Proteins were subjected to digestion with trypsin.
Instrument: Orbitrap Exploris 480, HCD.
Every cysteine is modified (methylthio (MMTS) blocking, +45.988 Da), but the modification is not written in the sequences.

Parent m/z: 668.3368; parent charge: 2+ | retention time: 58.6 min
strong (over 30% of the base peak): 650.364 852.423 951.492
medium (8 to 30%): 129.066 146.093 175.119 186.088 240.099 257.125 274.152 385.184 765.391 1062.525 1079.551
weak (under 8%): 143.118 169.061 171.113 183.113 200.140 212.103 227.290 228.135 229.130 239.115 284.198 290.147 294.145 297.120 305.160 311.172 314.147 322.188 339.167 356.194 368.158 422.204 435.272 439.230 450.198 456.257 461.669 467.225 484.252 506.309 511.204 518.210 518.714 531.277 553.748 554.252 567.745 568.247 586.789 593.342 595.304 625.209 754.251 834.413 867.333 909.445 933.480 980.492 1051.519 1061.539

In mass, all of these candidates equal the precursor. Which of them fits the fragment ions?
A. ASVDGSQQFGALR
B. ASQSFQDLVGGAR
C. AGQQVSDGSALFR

Result: C, AGQQVSDGSALFR.

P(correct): 0.99
Labelled peaks: 175.119 [y1]; 322.188 [y2]; 435.272 [y3]; 506.309 [y4]; 593.342 [y5]; 650.364 [y6]; 765.391 [y7]; 852.423 [y8]; 951.492 [y9]; 1079.551 [y10]; 129.066 [b2]; 257.125 [b3]; 385.184 [b4]; 484.252 [b5]; 305.160 [y2-NH3]; 834.413 [y8-H2O]; 933.480 [y9-H2O]; 1061.539 [y10-H2O]; 1062.525 [y10-NH3]; 531.277 [y10-H2O++]; 595.304 [y11-H2O++]; 239.115 [b3-H2O]; 240.099 [b3-NH3]; 368.158 [b4-NH3]; 467.225 [b5-NH3]; 229.130 [a3]; 456.257 [a5]; 186.088 [int. GQ]; 200.140 [int. QV-CO]; 228.135 [int. QV]; 314.147 [int. GQQ]; 356.194 [int. QQV]